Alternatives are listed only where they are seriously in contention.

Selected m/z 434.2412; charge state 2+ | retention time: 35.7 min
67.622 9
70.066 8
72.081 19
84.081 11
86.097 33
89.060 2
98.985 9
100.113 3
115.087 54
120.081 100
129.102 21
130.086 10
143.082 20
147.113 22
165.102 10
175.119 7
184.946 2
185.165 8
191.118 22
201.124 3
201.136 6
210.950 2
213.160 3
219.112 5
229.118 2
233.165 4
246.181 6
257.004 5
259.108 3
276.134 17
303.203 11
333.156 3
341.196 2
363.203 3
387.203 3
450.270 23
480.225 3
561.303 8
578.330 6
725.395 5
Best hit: AAFQFGVK
P(correct): 0.99
Modified residues: none
Formula: C42H62N10O10
Calculated monoisotopic mass: 866.4650 Da
Precursor mass error: +3.2 ppm
Cleavages seen: 6 of 7
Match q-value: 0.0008
Protein: RED-like N-terminal domain-containing protein (LOC112272697, A0A2K1IX88)
Residues the ladder does not order: none
Ions assigned:
67.622 9 n/a
70.066 8 n/a
72.081 19 Imm-V
84.081 11 Imm-K-NH3
86.097 33 n/a
89.060 2 n/a
98.985 9 n/a
100.113 3 n/a
115.087 54 a2
120.081 100 Imm-F
129.102 21 y1-H2O
130.086 10 y1-NH3
143.082 20 b2
147.113 22 y1
165.102 10 n/a
175.119 7 n/a
184.946 2 n/a
185.165 8 n/a
191.118 22 int(AF-CO)
201.124 3 n/a
201.136 6 n/a
210.950 2 n/a
213.160 3 n/a
219.112 5 int(AF)
229.118 2 n/a
233.165 4 n/a
246.181 6 y2
257.004 5 n/a
259.108 3 n/a
276.134 17 int(FQ)
303.203 11 y3
333.156 3 int(QFG)
341.196 2 n/a
363.203 3 y6 2+
387.203 3 n/a
450.270 23 y4
480.225 3 int(FQFG)
561.303 8 y5-NH3
578.330 6 y5
725.395 5 y6

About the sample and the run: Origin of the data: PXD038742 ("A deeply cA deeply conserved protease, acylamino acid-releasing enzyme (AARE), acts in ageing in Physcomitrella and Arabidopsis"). Sample conditions: organism: Physcomitrella patens. Peptides were generated by digestion with trypsin. Data were collected on Q Exactive.